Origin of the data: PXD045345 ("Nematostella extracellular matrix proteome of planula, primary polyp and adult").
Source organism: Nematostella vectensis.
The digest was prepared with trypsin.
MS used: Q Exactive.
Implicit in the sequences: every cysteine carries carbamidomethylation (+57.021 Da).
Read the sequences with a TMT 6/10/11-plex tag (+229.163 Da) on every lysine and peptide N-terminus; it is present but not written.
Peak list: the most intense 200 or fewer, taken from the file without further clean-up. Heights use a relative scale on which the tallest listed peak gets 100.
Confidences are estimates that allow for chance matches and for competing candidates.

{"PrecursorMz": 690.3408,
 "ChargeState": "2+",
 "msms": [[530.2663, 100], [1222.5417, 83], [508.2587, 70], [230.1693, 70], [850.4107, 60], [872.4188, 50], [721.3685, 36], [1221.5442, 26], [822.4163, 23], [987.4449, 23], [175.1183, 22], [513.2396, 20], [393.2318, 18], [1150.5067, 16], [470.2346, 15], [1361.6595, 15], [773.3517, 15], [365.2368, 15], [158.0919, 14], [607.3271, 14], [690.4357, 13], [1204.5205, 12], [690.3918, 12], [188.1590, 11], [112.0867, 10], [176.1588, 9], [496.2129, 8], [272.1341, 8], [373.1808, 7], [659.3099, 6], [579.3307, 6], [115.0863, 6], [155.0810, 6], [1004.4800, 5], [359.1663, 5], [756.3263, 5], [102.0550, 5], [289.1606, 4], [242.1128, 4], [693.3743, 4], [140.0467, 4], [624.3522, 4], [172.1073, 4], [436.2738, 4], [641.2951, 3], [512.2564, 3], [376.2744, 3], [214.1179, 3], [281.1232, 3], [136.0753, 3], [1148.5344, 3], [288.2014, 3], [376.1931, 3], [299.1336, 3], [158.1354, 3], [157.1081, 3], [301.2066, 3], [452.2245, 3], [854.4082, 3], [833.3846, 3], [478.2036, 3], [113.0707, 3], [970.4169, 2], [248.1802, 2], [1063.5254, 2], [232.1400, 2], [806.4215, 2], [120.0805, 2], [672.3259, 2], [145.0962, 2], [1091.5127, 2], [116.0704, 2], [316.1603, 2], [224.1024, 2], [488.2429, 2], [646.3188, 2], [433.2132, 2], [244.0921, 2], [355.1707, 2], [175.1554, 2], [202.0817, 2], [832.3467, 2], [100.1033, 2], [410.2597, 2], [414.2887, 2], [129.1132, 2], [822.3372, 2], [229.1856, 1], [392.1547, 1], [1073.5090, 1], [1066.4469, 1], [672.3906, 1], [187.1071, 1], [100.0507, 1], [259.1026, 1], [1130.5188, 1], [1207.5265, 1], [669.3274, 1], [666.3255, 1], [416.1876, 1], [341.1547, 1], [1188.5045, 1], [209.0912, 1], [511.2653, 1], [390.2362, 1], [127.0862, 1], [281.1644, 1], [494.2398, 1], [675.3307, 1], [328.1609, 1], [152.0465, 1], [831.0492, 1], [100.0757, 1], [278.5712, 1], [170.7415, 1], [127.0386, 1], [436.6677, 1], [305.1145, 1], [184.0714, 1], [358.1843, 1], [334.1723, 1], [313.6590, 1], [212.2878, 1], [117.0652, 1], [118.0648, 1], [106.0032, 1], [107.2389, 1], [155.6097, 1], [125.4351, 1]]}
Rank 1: YDVNEPGSGGR
Match probability: 0.99
Modifications: only the fixed ones
Share of listed intensity explained: 66%
Cleavages seen: 10 of 10
Taxon: Nematostella vectensis
Precursor neutral mass: 1378.667 Da
Stretches of unproven order: none
Identified fragments:
530.27  y6
508.26  b2
230.17  tag ion
850.41  b5
872.42  y9
721.37  b4
822.42  a5
987.44  y10
175.12  y1
513.24  y6-NH3
393.23  b1
773.35  y8
365.24  a1
158.09  y1-NH3
607.33  b3
112.09  imm(R-NH3)
272.13  y3-NH3
659.31  y7
579.33  a3
155.08  internal-PG
1004.48  b7
359.17  y4-NH3
756.33  y8-NH3
102.06  imm(E)
289.16  y3
242.11  internal-PGS
693.37  a4
641.30  y7-H2O
512.26  y6-H2O
214.12  internal-VN
136.08  imm(Y)
1148.53  b9
376.19  y4
299.13  internal-PGSG
157.11  y1-H2O
854.41  y9-H2O
833.38  b5-NH3
970.42  y10-NH3
1063.53  a8
232.14  y2
1091.51  b8
224.10  internal-PGS-H2O
433.21  y5
244.09  internal-NE
202.08  internal-GSG
129.11  imm(R)
1073.51  b8-H2O
259.10  internal-GSGG
1130.52  b9-H2O
416.19  y5-NH3
127.09  internal-PG-CO
184.07  internal-GSG-H2O
358.18  y4-H2O